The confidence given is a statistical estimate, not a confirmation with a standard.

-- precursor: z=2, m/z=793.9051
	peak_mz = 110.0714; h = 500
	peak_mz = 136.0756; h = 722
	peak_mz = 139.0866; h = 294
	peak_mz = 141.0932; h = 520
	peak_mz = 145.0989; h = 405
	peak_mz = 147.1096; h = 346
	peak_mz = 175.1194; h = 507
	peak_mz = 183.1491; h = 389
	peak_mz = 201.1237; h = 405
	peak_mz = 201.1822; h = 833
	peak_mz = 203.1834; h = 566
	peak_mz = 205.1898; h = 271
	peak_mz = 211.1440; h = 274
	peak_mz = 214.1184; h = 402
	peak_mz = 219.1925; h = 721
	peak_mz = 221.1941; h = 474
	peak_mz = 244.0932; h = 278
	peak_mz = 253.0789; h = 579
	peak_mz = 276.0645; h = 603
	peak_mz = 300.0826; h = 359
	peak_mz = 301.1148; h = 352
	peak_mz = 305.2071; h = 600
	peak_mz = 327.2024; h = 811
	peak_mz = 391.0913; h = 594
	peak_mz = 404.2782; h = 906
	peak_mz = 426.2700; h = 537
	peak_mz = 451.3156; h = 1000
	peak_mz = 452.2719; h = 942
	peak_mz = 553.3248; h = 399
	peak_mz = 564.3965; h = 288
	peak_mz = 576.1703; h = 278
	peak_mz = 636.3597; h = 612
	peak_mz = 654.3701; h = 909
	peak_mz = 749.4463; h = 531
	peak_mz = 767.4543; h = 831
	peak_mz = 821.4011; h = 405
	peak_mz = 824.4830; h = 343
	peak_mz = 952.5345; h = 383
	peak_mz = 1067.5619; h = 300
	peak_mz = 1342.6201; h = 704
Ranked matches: {"[iTRAQ8plex]-FTTIGQDC[Carbamidomethyl]DIL": "high"}
Mass error: -0.5 ppm
Share of listed intensity explained: 28%
Observed mass: 1585.796 Da
Termini: one end was not made by the enzyme
Peak identities: 553.3248 (b2 +[iTRAQ8plex]-FT); 654.3701 (b3 +T); 767.4543 (b4 +I); 824.4830 (b5 +G); 952.5345 (b6 +Q); 1067.5619 (b7 +D); 1342.6201 (b9 +C[Carbamidomethyl]D); 636.3597 (b3-H2O); 749.4463 (b4-H2O); 301.1148 (internal GQD); 391.0913 (internal DC[Carbamidomethyl]D)

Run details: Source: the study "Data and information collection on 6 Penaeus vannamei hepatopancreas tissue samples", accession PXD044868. The sample was prepared from Penaeus vannamei. Recorded for this sample: material: hepatopancreas; treatment: white spot syndrome virus infection; time: 12 h post infection. Cleaved with trypsin. Analysis was carried out on Q Exactive HF.